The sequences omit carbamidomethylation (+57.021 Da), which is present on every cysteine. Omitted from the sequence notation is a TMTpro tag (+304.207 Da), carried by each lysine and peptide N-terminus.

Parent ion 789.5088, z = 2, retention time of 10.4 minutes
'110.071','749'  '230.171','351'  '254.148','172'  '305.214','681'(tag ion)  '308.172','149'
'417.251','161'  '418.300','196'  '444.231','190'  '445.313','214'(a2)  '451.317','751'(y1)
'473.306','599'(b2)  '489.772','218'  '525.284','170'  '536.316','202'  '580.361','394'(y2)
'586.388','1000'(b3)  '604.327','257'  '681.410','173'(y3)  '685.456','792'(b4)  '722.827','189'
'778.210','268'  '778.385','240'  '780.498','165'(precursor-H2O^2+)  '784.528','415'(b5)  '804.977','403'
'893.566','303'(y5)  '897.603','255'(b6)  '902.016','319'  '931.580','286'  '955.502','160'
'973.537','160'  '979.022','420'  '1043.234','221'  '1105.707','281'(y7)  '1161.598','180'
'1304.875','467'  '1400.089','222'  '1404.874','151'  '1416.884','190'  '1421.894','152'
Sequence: PALVVLTEK - 0.99
Mods: only the fixed ones | Precursor mass error: -1.2 ppm | Share of listed intensity explained: 47% | Bonds covered: 7 of 8 | Protein match: Beta-1-syntrophin (SNTB1, Q13884) | Order not shown by the fragments: P1-A2

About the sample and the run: The origin of the sample is Homo sapiens. Recorded for this sample: run type: fraction series; material: spinal cord tissue; extract: high-pH reversed-phase peptide fraction; fraction: 23. The protein sample was treated with trypsin for digestion. The peptide ions were fragmented by HCD; the mass spectrometer was Orbitrap Astral.